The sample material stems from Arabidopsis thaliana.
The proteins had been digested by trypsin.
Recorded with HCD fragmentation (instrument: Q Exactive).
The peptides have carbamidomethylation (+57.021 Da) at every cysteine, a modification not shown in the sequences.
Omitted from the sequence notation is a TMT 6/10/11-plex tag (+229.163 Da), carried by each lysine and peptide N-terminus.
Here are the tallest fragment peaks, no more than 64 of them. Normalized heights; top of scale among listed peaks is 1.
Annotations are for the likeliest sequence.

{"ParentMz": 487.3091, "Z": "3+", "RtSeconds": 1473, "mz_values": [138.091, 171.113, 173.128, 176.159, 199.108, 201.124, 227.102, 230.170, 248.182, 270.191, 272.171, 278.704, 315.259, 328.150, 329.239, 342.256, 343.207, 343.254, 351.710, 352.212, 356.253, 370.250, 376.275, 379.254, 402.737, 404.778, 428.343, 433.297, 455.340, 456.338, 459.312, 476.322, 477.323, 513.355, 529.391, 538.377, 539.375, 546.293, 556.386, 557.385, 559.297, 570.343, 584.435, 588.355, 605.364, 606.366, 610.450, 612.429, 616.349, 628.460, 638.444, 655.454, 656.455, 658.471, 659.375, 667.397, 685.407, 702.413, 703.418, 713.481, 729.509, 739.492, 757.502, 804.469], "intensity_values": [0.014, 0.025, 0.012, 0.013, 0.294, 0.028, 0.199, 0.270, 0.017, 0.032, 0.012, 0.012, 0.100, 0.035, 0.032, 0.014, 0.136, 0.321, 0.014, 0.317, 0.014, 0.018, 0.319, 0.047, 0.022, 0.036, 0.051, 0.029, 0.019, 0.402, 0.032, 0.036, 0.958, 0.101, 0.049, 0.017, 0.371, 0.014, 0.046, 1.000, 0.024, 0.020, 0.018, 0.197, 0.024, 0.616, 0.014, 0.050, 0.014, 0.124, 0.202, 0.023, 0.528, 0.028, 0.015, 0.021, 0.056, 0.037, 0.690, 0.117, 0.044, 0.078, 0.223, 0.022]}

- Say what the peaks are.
  376.275 [y1 +K], 477.323 [y2 +T], 606.366 [y3 +E], 703.418 [y4 +P], 352.212 [y4²⁺], 804.469 [y5 +T], 402.737 [y5²⁺], 343.254 [b1 +L], 456.338 [b2 +I], 557.385 [b3 +T], 656.455 [b4 +V], 757.502 [b5 +T], 459.312 [y2-H2O], 588.355 [y3-H2O], 685.407 [y4-H2O], 343.207 [y4-H2O²⁺], 539.375 [b3-H2O], 638.444 [b4-H2O], 739.492 [b5-H2O], 315.259 [a1], 428.343 [a2], 529.391 [a3], 628.460 [a4], 729.509 [a5], 171.113 [int. TP-CO], 173.128 [int. TV-CO], 199.108 [int. TP], 201.124 [int. TV], 227.102 [int. PE], 328.150 [int. TPE], 230.170 [tag ion]

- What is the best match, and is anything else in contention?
  #1 LITVTPETK	almost certain, 99%